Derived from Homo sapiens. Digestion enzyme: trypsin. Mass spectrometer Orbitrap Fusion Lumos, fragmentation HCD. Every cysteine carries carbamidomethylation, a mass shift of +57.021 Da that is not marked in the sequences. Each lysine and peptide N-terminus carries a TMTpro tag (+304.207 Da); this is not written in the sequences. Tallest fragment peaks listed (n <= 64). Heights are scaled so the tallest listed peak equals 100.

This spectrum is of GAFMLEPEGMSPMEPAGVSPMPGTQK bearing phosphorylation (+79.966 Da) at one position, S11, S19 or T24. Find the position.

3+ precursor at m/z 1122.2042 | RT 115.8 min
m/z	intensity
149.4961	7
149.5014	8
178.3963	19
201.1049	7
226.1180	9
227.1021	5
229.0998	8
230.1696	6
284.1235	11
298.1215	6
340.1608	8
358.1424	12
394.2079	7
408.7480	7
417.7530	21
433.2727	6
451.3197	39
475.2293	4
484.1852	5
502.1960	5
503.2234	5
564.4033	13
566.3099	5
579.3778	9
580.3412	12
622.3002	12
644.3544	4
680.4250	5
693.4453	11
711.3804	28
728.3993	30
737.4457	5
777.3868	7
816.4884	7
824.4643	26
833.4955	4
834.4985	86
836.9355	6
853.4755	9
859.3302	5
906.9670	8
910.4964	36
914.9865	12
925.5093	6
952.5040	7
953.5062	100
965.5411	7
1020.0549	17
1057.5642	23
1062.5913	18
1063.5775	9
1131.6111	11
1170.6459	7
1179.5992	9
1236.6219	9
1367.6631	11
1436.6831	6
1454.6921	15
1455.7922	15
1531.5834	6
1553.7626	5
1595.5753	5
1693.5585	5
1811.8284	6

The location is S19: GAFMLEPEGMSPMEPAGVS(+79.97)PMPGTQK. The site that agrees with y5²⁺ at 417.7530, y5 at 834.4985 and y7 at 1062.5913 is S19 and not T24. On the basis of y12²⁺ at 777.3868, b11 at 1454.6921 and b14 at 1811.8284, the site that fits is S19, not S11.

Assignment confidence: 0.99
Fragment matches: y1 = 451.32, y2 = 579.38, y3 = 680.43, y4 = 737.45, y5 = 834.50, y5²⁺ = 417.75, y6 = 965.54, y7 = 1062.59, y12 = 1553.76, y12²⁺ = 777.39, b2 = 433.27, b3 = 580.34, b4 = 711.38, b5 = 824.46, b6 = 953.51, b8 = 1179.60, b9 = 1236.62, b10 = 1367.66, b11 = 1454.69, b14 = 1811.83, y5-H2O = 816.49, y5-H2O²⁺ = 408.75, y8-H3PO4 = 1131.61, y8-H3PO4²⁺ = 566.31, y10-H3PO4²⁺ = 644.35, y12-H3PO4 = 1455.79, y12-H3PO4²⁺ = 728.40, y15-H3PO4²⁺ = 906.97, b11-H2O = 1436.68, a6 = 925.51, PM-CO internal = 201.10, PAG internal = 226.12, EP internal = 227.10, PM internal = 229.10, PEG internal = 284.12, PME internal = 358.14, PEGMS internal = 502.20